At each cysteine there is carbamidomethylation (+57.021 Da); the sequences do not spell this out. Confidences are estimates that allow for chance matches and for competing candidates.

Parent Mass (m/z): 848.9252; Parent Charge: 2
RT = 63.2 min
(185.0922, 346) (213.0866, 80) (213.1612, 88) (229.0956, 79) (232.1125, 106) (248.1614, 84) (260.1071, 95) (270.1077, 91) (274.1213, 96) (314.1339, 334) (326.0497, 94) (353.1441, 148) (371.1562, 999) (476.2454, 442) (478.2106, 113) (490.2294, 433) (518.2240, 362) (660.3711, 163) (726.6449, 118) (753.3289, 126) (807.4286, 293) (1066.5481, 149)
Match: (+26.02)-TGEGFLCVFAINNTK (fairly high)
Mods: an acetaldehyde adduct on the N-terminus
Precursor mass error: +4.0 ppm
Matched intensity: 86%
Cleavages seen: 9 of 14
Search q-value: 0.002
What each peak is: 248.16 -> y2 +TK; 476.25 -> y4 +NN; 660.37 -> y6 +AI; 807.43 -> y7 +F; 1066.55 -> y9 +CV; 185.09 -> b2 +(+26.02)-TG; 314.13 -> b3 +E; 371.16 -> b4 +G; 518.22 -> b5 +F; 353.14 -> b4-H2O; 490.23 -> a5; 232.11 -> internal CV-CO; 260.11 -> internal CV; 274.12 -> internal LC; 478.21 -> internal GFLC

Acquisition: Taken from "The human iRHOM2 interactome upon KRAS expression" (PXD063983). The sample material stems from Homo sapiens. Recorded for this sample: material: cells (anti-HA immunoprecipitate); genotype: HA-iRhom2 wild type; treatment: KRAS G12V expression; medium: DMEM high glucose with 10% FBS; extract: anti-HA pull-down, on-bead tryptic digest. Digestion was done with trypsin. These are HCD spectra acquired on Q Exactive.